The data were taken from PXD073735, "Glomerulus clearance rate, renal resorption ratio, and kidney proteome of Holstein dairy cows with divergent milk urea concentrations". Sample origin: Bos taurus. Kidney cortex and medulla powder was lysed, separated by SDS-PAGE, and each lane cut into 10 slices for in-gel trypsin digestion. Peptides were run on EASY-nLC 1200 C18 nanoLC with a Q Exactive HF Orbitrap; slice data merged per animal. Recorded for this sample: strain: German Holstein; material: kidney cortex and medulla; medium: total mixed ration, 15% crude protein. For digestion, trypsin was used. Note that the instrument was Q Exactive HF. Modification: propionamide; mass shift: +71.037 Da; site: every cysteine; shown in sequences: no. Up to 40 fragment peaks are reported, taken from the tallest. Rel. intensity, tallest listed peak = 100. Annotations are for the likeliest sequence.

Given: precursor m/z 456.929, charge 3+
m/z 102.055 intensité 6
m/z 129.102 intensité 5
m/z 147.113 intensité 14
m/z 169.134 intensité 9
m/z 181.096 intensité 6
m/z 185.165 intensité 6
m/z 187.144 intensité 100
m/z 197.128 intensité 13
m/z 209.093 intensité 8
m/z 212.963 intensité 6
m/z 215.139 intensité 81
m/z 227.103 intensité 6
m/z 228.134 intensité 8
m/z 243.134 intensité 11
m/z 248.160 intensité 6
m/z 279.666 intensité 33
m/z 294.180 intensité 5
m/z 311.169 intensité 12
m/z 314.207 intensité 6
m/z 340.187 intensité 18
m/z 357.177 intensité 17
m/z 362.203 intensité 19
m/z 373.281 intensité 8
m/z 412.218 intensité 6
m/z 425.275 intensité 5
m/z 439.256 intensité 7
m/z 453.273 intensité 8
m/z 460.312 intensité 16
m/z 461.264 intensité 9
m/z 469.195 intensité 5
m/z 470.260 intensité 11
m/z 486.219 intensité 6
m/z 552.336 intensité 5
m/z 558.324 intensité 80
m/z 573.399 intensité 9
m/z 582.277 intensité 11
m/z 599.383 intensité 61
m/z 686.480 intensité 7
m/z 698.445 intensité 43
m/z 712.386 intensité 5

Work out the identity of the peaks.
102.055 [immonium E] | 129.102 [y1-H2O] | 147.113 [y1] | 169.134 [int VP-CO] | 197.128 [int VP] | 215.139 [a2] | 228.134 [int NL] | 243.134 [b2] | 248.160 [y2] | 279.666 [y5(2+)] | 311.169 [int PVN] | 357.177 [b3] | 362.203 [y3] | 412.218 [int PVNT] | 439.256 [int ELVP] | 470.260 [b4] | 486.219 [int ENLE] | 558.324 [y5] | 582.277 [b5-NH3] | 712.386 [b6]

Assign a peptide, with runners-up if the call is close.
IENLELVPVNTK, probability 0.99

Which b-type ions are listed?
b2, b3, b4 and b6.

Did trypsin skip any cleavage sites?
Missed cleavages: none.